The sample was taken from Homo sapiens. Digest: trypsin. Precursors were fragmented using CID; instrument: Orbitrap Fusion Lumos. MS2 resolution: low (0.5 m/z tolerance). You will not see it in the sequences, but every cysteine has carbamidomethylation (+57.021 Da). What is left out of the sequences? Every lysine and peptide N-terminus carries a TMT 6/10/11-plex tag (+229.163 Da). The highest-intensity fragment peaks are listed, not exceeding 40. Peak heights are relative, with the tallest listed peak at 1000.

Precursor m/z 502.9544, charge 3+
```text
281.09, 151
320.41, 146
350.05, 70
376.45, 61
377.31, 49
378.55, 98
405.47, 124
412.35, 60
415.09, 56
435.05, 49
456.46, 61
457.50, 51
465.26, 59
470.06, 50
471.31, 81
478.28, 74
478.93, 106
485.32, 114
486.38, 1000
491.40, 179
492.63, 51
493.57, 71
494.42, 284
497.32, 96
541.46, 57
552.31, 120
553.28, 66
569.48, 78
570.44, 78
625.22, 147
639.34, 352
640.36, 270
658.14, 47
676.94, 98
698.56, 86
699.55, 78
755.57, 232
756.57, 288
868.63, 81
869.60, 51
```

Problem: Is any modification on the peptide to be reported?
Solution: The answer is no.

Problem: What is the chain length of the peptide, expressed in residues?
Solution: 12 residues in total.

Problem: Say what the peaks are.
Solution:
ion	m/z
y4	465.26
y5 +S	552.31
y6 +S	639.34
y6++	320.41
y8++ +GI	405.47
b2 +LL	456.46
b3 +L	569.48
b4 +E	698.56
b5 +G	755.57
b6 +I	868.63
b6++	435.05
b7++ +S	478.28
a3	541.46
precursor-H2O+++	497.32
b6 M+1	869.60

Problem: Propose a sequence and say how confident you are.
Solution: LLLEGISSTHAH
Confidence in the match: 0.99